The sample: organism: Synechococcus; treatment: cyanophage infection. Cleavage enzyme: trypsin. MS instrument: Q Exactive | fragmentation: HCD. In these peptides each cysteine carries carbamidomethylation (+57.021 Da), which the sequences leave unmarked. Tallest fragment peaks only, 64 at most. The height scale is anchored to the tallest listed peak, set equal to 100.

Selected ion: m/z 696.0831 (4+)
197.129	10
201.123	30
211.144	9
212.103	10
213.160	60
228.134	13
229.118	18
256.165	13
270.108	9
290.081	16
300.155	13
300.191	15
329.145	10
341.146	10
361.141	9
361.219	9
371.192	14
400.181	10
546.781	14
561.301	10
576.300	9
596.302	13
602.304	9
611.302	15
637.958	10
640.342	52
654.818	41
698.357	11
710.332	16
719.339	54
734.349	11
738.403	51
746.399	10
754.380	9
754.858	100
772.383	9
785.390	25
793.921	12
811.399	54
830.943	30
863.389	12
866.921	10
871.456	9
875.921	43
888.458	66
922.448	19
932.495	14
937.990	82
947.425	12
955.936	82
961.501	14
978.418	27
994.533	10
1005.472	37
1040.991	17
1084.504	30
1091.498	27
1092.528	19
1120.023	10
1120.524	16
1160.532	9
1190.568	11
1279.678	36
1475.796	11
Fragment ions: [(361.22, "y3 +SVR"), (561.30, "y5 +AE"), (698.36, "y6 +H"), (785.39, "y7 +S"), (922.45, "y8 +H"), (546.78, "y10++ +GL"), (611.30, "y11++ +E"), (654.82, "y12++ +S"), (719.34, "y13++ +E"), (754.86, "y14++ +A"), (811.40, "y15++ +L"), (875.92, "y16++ +E"), (955.94, "y17++ +C"), (1005.47, "y18++ +V"), (1040.99, "y19++ +A"), (1084.50, "y20++ +S"), (1120.02, "y21++ +A"), (256.17, "b3 +AAL"), (371.19, "b4 +D"), (772.38, "b9"), (871.46, "b10 +V"), (1160.53, "b12 +CE"), (710.33, "y13-H2O++"), (866.92, "y16-H2O++"), (947.43, "y17-NH3++"), (596.30, "b7-H2O"), (754.38, "b9-H2O"), (229.12, "int. LD"), (290.08, "int. CE"), (300.16, "int. ALD"), (1120.52, "y21++ 13C")]
Ranked matches:
1. AALDATASAVCELAESEGLHSHAESVR (prob. 0.99)
Mods: only the fixed ones | Elemental formula: C114H185N35O44S | Mass error: -0.1 ppm | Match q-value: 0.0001 | Neutral mass: 2780.303 Da | Order taken from the database: A1-L3, A5-T6, G18-L19, A23-E24, S25-R27
Likely interfering peptide: SLVLDEADEMLR, charge 2, m/z 695.85; its peaks: b2 201.12, b3 300.19, y6 734.35, y7 863.39, y8 978.42, y9 1091.50, y10 1190.57